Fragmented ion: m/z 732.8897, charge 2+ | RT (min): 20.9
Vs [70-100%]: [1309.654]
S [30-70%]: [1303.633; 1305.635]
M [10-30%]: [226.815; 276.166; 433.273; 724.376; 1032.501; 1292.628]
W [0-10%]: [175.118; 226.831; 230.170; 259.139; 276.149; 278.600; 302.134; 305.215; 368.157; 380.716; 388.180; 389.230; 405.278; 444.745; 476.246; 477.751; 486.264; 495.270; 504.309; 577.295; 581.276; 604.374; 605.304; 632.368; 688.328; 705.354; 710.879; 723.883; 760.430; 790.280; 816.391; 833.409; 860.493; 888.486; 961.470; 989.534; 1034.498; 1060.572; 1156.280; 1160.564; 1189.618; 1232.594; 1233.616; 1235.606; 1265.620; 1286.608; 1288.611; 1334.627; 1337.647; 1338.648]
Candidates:
* (tmtpro)-QAQQQTAETR (high, 99%)
Chemical formula: C53[13C]7H102N18[15N]2O22
Monoisotopic mass: 1463.7653 Da
Matched intensity: 34%
Measured neutral mass: 1463.765 Da
Stretches of unproven order: none
Matched peaks:
- 175.118: y1
- 259.139: y2-NH3
- 276.166: y2
- 302.134: internal TAE
- 305.215: intact tag
- 388.180: y3-NH3
- 405.278: a1
- 433.273: b1
- 476.246: y4
- 504.309: b2
- 577.295: y5
- 604.374: a3
- 632.368: b3
- 688.328: y6-NH3
- 705.354: y6
- 723.883: parent-H2O++
- 724.376: parent-NH3++
- 760.430: b4
- 816.391: y7-NH3
- 833.409: y7
- 860.493: a5
- 888.486: b5
- 961.470: y8
- 989.534: b6
- 1032.501: y9
- 1060.572: b7
- 1189.618: b8

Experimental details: Proteins were subjected to digestion with trypsin. The mass spectrometer used for acquisition was Orbitrap Fusion Lumos.